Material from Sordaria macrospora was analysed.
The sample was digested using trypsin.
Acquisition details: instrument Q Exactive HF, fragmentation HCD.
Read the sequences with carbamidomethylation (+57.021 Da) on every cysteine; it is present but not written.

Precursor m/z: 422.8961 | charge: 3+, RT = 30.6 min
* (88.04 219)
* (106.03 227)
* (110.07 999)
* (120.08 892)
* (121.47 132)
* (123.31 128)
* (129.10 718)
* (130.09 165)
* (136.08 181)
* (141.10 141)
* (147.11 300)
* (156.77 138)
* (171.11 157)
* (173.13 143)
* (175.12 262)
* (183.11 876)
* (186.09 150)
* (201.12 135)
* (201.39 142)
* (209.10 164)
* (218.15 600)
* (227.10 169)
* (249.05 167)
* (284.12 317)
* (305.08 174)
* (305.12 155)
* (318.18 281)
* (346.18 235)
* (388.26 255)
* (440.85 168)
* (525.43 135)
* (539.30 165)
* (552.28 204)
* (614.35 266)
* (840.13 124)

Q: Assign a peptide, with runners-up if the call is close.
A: KFEFTPEGIAK
Estimated confidence: near certain

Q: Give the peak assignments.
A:
ion	m/z
immonium F	120.08
y1-H2O	129.10
y2	218.15
PEG internal	284.12
y1	147.11
y6	614.35
y4	388.26
FTP internal	346.18
b4	552.28
y1-NH3	130.09
y2-NH3	201.12

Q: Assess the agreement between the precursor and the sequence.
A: With a calculated m/z of 422.8958, the error comes to +0.7 ppm.

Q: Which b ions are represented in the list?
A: b4.

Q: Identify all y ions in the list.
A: y1, y2, y4 and y6.